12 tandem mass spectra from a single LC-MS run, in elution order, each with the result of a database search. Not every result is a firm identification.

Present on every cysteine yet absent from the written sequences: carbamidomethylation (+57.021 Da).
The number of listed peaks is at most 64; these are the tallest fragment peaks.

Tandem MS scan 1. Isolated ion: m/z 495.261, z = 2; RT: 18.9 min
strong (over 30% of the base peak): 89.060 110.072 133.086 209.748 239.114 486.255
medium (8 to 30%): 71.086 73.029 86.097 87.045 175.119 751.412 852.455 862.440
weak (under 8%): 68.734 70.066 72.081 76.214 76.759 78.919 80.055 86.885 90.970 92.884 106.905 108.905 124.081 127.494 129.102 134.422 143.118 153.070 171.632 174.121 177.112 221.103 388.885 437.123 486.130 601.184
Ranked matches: {"HTTASVFAR": "55%"}
Annotated peaks:
immonium V 72.08
immonium H 110.07
y1 175.12
b2-H2O 221.10
b2 239.11
prec-H2O++ 486.26
y7 751.41
y8 852.46

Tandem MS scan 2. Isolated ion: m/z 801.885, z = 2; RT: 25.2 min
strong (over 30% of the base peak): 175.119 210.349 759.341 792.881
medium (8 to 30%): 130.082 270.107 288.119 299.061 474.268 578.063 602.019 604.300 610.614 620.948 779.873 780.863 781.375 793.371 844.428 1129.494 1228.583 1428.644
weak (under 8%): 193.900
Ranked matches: {"[Gln->pyro-Glu]-QAGTFRDNQQVAER": "80%"}
Annotated peaks:
y1 175.12
y4 474.27
b7 759.34
prec-H2O++ 792.88
prec-NH3++ 793.37
y7 844.43
b10 1129.49
b11 1228.58
b13 1428.64

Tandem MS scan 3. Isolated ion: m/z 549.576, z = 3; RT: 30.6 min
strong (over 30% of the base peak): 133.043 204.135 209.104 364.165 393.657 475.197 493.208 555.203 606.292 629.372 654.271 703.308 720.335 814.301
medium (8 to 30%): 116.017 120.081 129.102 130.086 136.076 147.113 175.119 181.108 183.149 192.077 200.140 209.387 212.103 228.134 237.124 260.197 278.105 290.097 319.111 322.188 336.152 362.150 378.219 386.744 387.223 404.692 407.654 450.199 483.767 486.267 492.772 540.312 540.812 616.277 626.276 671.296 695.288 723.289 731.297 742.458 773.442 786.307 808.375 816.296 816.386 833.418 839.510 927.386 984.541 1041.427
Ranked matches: no peptide assigned

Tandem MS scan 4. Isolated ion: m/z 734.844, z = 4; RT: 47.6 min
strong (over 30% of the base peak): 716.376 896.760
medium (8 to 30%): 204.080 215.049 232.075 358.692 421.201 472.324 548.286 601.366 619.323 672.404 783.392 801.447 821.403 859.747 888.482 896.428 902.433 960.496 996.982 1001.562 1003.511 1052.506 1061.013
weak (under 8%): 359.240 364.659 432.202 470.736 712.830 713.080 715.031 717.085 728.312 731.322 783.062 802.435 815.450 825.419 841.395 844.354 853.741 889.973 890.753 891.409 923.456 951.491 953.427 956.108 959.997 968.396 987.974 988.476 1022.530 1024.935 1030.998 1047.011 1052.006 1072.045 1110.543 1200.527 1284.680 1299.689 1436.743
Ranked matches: not identified

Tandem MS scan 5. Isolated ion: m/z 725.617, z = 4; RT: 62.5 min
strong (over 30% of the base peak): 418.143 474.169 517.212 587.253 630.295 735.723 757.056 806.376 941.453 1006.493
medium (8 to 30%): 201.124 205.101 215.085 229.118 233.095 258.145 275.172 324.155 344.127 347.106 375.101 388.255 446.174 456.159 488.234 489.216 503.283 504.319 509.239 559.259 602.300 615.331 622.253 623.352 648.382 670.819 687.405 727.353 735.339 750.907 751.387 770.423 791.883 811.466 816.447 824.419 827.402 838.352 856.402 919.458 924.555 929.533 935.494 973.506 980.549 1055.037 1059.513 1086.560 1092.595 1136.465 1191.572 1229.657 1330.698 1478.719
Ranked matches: unidentified

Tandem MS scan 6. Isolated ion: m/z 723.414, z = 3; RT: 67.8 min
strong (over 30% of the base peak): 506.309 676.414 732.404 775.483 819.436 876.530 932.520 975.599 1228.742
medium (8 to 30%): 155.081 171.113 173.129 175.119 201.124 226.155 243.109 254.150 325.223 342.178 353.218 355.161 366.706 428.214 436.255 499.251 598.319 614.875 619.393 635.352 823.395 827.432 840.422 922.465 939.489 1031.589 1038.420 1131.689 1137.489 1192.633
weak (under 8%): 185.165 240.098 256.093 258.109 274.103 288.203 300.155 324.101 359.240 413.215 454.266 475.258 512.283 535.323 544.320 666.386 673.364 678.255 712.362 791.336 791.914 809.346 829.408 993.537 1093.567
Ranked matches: unidentified

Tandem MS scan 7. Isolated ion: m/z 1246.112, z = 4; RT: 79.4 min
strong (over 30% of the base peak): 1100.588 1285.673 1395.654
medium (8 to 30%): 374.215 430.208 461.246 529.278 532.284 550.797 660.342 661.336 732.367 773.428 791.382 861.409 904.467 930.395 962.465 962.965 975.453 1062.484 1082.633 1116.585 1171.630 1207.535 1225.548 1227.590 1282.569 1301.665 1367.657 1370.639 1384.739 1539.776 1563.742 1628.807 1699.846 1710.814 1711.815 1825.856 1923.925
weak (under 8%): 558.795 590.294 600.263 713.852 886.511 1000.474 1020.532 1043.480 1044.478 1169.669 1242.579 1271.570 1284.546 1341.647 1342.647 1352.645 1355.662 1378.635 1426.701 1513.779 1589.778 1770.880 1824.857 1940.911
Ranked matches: no confident match

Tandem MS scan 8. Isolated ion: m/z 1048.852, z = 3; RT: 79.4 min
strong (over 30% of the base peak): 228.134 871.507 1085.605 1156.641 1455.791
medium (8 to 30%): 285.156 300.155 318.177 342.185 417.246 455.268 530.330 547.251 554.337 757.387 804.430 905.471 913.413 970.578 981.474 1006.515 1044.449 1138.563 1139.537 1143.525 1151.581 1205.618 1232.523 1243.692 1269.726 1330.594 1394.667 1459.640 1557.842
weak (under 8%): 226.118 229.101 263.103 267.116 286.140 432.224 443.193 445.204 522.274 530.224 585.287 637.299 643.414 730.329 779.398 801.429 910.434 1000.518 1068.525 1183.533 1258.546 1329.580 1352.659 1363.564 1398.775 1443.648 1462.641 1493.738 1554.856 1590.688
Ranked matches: {"FDLAYISLDGNIGCLVNGAGLAMATMDTIK": "60%"}
Annotated peaks:
b2 263.10
y7 779.40
b8-H2O 905.47
y8 910.43
y9 981.47
y11 1151.58

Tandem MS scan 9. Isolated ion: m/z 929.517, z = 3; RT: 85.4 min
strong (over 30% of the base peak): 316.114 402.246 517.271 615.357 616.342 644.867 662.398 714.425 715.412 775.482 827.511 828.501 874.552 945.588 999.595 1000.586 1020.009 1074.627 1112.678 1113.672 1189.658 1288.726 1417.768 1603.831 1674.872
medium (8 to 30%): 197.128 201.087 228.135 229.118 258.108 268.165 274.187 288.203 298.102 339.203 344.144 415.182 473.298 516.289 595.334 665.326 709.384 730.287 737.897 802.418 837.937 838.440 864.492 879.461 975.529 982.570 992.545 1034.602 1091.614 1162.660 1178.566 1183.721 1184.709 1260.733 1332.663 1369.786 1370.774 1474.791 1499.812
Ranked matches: no peptide assigned

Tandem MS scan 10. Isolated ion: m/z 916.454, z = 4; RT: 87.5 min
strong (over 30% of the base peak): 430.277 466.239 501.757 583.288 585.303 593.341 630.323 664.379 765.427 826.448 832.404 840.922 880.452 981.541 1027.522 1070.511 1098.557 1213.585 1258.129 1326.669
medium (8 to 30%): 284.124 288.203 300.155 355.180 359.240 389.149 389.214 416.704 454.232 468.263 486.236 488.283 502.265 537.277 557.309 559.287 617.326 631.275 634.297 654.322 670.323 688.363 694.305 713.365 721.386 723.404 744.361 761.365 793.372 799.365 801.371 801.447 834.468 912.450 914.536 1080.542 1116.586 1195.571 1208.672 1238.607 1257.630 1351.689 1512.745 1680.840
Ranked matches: no peptide assigned

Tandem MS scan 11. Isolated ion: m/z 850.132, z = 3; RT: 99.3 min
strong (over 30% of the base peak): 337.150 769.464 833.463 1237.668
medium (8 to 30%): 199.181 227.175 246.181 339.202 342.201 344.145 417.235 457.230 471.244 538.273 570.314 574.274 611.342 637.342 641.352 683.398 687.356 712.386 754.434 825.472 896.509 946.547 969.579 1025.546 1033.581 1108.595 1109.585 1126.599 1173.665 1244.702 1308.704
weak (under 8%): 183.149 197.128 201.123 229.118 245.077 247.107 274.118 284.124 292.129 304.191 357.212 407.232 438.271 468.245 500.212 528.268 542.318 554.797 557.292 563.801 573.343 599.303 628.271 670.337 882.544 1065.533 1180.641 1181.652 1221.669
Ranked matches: no peptide assigned

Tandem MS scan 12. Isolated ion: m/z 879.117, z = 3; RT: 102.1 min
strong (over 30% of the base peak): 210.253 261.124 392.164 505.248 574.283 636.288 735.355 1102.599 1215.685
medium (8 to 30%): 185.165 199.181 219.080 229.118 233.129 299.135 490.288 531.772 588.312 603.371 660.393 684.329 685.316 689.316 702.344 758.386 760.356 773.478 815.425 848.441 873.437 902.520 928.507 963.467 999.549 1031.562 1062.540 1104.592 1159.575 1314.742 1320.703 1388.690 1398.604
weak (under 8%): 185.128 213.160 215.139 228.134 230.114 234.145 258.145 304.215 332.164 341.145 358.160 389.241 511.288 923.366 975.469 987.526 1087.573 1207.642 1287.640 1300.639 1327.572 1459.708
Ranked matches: unidentified

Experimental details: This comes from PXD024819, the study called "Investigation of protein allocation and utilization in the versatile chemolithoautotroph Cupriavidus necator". Sample: Cupriavidus necator H16. Sample details: strain: H16 (DSM 428); genome: GCA_000009285.2; material: whole cells; setting: chemostat steady state; medium: minimal medium, ammonium limitation (fructose carbon source); dilution rate: 0.20 per hour. Enzyme used for proteolysis: trypsin. Acquisition: HCD on Q Exactive HF.